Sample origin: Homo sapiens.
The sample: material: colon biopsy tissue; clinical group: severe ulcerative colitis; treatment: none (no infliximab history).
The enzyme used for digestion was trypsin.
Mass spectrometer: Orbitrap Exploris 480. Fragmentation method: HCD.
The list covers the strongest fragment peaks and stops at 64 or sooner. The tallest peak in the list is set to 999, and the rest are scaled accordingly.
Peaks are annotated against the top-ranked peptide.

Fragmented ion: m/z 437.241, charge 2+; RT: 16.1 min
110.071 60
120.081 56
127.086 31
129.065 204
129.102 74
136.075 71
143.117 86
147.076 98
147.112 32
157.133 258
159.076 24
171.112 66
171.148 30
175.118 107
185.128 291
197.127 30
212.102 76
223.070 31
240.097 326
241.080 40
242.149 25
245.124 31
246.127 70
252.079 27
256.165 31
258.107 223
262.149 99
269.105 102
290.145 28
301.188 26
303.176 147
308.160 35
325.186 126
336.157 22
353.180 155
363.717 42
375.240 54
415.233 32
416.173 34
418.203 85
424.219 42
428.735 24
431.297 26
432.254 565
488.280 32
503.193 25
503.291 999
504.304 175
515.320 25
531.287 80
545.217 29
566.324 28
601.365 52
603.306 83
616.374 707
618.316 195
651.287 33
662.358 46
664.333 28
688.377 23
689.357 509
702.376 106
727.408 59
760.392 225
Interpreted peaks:
y1 +R: 175.118
y2 +S: 262.149
y4 +GL: 432.254
y5 +A: 503.291
y6 +I: 616.374
b2 +EQ: 258.107
y2-17: 245.124
y7-17: 727.408
y7-18(2+): 363.717
b2-18: 240.097
b2-17: 241.080
b3-18: 353.180
b4-18: 424.219
AG internal: 129.065
GL-28 internal: 143.117
IA-28 internal: 157.133
GL internal: 171.112
IA internal: 185.128
QI internal: 242.149
Proposed peptide: EQIAGLSR, probability 90%
Formula: C36H64N12O13; Monoisotopic mass: 872.4716 Da; Intensity explained: 58%; Bonds covered: 5 of 7; Order not shown by the fragments: E1-Q2, G5-L6